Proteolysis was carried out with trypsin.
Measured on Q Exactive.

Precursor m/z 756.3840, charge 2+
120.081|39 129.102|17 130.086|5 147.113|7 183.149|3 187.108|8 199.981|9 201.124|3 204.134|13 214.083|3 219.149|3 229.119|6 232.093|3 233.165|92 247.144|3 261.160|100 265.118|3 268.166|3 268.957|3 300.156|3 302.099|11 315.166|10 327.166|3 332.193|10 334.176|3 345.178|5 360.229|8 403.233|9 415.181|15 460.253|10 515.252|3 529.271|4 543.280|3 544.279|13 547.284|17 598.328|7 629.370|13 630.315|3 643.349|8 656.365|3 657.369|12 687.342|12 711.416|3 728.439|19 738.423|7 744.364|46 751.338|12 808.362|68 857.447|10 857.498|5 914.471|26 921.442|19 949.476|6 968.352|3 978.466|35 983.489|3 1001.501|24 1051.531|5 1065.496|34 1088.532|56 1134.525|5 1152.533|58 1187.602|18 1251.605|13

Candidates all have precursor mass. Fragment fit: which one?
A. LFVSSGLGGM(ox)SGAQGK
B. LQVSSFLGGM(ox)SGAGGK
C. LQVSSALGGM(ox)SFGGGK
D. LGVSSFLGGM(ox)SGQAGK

Result: A, LFVSSGLGGM(ox)SGAQGK. How many b and y ions match? 15 for A, 5 for B, 4 for C and 8 for D.

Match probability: 0.99
Ions assigned: b2 (261.16), a2 (233.17), y9 (808.36), y13 (1152.53), y13-CH4SO (1088.53), y9-CH4SO (744.36), imm. F (120.08), y11 (978.47), y12 (1065.50), y11-CH4SO (914.47), y12-CH4SO (1001.50), y10 (921.44), y14-CH4SO (1187.60), y6 (547.28), y1-H2O (129.10), y14 (1251.61), y2 (204.13), y8 (751.34), y8-CH4SO (687.34), y3 (332.19), y3-NH3 (315.17), y5 (460.25), y10-CH4SO (857.45), y4 (403.23), b3 (360.23), y2-NH3 (187.11), y1 (147.11), int. SSGL (345.18), y1-NH3 (130.09), y13-H2O (1134.53), y6-H2O (529.27), int. FVS (334.18), int. FV (247.14), int. SSG-H2O (214.08), int. SSG (232.09), int. FV-CO (219.15)